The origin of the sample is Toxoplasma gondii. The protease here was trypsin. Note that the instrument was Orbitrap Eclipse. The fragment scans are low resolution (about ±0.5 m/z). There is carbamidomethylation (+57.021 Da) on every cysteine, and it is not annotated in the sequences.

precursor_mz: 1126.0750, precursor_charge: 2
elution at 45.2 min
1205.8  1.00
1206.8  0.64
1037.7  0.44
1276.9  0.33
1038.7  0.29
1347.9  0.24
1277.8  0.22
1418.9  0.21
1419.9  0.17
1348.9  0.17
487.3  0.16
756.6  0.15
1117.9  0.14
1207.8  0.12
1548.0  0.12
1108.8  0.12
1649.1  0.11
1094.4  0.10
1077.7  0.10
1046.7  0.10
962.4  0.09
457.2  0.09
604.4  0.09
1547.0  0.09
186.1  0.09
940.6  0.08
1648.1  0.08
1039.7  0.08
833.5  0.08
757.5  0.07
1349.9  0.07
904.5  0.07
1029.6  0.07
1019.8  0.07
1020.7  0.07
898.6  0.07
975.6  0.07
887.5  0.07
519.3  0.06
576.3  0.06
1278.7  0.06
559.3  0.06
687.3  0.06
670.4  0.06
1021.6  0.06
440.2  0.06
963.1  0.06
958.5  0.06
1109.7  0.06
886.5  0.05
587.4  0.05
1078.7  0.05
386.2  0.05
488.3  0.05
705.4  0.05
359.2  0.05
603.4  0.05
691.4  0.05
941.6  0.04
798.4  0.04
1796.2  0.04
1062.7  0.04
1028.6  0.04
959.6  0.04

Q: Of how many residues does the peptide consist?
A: 23 amino acid residues.

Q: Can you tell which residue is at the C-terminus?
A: K (lysine).

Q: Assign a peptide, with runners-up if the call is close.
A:
1. NVDGAFTQAAAPAPPSPATPSRK - secure, 99%

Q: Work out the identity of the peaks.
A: 1205.8 (y12); 1206.8 (y12 isotope); 1037.7 (y10); 1276.9 (y13); 1038.7 (y10 isotope); 1347.9 (y14); 1277.8 (y13 isotope); 1418.9 (y15); 1419.9 (y15 isotope); 1348.9 (y14 isotope); 487.3 (y4); 756.6 (y7); 1108.8 (y11); 1046.7 (b11); 962.4 (y20^2); 457.2 (b5); 604.4 (b6); 1547.0 (y16); 940.6 (y9); 1648.1 (y17); 833.5 (b8); 757.5 (y7 isotope); 904.5 (b9); 1029.6 (b11-NH3); 975.6 (b10); 887.5 (b9-NH3); 576.3 (a6); 687.3 (b7-H2O); 440.2 (b5-NH3); 958.5 (b10-NH3); 1109.7 (y11 isotope); 886.5 (b9-H2O); 587.4 (b6-NH3); 386.2 (b4); 488.3 (y4 isotope); 705.4 (b7); 603.4 (y12^2); 941.6 (y9 isotope); 1028.6 (b11-H2O); 959.6 (b10-NH3 isotope)